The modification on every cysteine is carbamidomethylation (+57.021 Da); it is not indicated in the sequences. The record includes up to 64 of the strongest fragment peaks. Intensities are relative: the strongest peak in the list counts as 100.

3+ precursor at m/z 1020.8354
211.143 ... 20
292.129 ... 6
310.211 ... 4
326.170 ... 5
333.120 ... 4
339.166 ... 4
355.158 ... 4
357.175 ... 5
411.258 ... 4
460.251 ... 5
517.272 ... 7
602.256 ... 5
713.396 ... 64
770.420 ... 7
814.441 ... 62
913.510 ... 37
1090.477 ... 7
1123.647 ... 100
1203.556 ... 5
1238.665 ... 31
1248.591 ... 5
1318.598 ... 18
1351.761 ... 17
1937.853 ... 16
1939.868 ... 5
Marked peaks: 211.143 -> internal LP; 292.129 -> internal YQ; 310.211 -> internal PLV; 326.170 -> internal LDP; 333.120 -> b3; 357.175 -> internal QLD; 411.258 -> internal PLVT; 460.251 -> y4; 517.272 -> y5; 602.256 -> b6-18; 713.396 -> y7; 814.441 -> y8; 913.510 -> y9; 1123.647 -> y11; 1238.665 -> y12; 1351.761 -> y13; 1937.853 -> b18
Ranking:
#1 NSMSSLPTHSTTSSYQLDPLVTPVGPTSR, 90%
Molecular formula: C130H210N36O47S
Error: -0.9 ppm
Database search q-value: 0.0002
Protein match: Leucine zipper putative tumor suppressor 1 (Lzts1, P60853)
Residues: 177-205
Organism: Mus musculus
Observed mass: 3059.484 Da

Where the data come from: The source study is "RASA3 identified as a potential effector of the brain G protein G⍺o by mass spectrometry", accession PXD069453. Source organism: Mus musculus. Sample conditions: material: whole brain lysate immunoprecipitate; treatment: anti-Gαo IP, GTPγS; dose: 100 µM nucleotide; extract: gel plug in-gel tryptic digest. Proteolytic enzyme: trypsin. Data were collected on Q Exactive Plus.